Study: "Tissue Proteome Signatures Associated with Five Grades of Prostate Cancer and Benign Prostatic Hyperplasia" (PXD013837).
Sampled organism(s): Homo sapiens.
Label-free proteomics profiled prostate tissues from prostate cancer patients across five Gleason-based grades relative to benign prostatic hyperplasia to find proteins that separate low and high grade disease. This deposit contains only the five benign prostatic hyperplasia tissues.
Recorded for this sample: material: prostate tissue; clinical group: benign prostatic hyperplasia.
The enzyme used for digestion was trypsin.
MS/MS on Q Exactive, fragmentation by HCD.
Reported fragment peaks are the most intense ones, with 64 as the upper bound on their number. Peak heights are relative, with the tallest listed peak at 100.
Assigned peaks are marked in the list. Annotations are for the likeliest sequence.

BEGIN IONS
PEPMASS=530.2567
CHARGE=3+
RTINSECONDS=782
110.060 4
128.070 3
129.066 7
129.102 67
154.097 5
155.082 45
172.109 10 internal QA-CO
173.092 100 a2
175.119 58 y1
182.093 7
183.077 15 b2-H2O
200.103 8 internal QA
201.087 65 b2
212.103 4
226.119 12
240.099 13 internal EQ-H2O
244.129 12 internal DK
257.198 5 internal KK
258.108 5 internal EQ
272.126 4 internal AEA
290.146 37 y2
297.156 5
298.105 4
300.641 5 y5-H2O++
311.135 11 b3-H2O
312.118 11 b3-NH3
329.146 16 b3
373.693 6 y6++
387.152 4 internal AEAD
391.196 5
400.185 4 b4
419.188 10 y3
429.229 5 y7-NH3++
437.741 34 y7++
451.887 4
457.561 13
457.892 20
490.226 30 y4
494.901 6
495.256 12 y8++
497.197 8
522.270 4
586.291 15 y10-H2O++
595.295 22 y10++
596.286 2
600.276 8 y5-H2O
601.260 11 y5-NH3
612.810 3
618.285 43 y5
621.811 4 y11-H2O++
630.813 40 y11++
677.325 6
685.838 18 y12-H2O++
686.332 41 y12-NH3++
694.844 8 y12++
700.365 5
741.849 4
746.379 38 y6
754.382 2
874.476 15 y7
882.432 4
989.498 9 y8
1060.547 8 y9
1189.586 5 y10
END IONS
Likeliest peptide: AEQAEADKKQAEDR
Confidence: almost certain
PTMs: none
Monoisotopic mass: 1587.7489 Da
Mass error: -0.4 ppm
Explained intensity: 75%
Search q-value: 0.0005
Protein: Tropomyosin beta chain (TPM2, P07951)
Position in protein: 22-35
Measured neutral mass: 1587.748 Da